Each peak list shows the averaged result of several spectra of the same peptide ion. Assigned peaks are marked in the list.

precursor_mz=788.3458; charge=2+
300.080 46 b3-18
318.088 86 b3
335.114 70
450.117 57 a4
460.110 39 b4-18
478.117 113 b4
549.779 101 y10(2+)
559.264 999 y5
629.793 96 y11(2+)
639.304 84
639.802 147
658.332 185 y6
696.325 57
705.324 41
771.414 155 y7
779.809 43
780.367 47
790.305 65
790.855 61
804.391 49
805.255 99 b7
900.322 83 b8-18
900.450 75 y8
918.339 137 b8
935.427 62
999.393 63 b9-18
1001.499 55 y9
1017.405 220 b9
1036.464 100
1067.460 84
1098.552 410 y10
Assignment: DSDC(cam)PTELVPADEK (confidence 0.99)
Modifications: carbamidomethylation on C4 | Monoisotopic mass: 1574.6770 Da | Explained intensity: 77% | Bonds covered: 7 of 13 | Order taken from the database: D1-D3, P10-K14

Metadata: Organism: Zea mays. Ions fragmented via CID.